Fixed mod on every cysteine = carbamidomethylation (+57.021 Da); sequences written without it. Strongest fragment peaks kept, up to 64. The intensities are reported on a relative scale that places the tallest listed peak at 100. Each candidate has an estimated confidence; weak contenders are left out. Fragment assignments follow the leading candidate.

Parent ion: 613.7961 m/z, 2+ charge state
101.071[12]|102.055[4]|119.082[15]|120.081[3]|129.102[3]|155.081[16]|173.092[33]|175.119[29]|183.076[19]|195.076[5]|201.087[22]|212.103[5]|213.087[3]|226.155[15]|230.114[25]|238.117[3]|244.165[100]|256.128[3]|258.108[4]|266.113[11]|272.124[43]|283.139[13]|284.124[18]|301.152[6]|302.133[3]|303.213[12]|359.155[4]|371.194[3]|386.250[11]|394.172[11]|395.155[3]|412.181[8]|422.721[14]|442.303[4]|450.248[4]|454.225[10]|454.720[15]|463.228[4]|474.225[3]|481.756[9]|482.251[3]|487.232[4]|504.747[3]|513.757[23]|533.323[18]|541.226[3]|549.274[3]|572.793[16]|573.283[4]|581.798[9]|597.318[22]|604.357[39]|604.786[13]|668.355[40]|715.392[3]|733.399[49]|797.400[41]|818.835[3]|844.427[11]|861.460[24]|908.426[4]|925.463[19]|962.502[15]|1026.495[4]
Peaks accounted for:
ion	m/z
y1 +R	175.119
y2 +K	303.213
y3 +M[Oxidation]	450.248
y4 +F	597.318
y5 +A	668.355
y6 +E	797.400
y7 +Q	925.463
y7^2	463.228
y8 +T	1026.495
y8^2	513.757
y9^2 +A	549.274
b2 +EA	201.087
b3 +T	302.133
y3-CH4SO	386.250
y4-CH4SO	533.323
y5-CH4SO	604.357
y6-CH4SO	733.399
y7-CH4SO	861.460
y7-NH3	908.426
y7-H2O^2	454.225
y7-NH3^2	454.720
y8-CH4SO	962.502
y8-CH4SO^2	481.756
y8-H2O^2	504.747
b2-H2O	183.076
b3-H2O	284.124
b4-H2O	412.181
b5-H2O	541.226
a1	102.055
a2	173.092
prec-CH4SO^2	581.798
prec-H2O^2	604.786
internal ATQ-H2O	283.139
internal ATQ	301.152
internal TQE	359.155
imm. Q	101.071
imm. F	120.081
Best hit: EATQEAFM[Oxidation]KR (prob. 0.99)
Modified residues: oxidation on M8 | Molecular formula: C51H83N15O18S | Monoisotopic mass: 1225.5761 Da | Mass error: +1.2 ppm | Matched intensity: 63% | Backbone bonds with an ion: 9 of 9 | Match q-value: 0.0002 | Taxon: Homo sapiens | Observed mass: 1225.578 Da | Order not shown by the fragments: none

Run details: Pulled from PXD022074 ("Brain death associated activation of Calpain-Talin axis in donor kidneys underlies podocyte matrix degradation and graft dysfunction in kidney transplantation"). The sample originates from Homo sapiens. Sample conditions: run type: fraction series; material: kidney cortex biopsy, pooled; fraction: gel slice 15. Protein cleavage by trypsin. Instrument used: Q Exactive HF.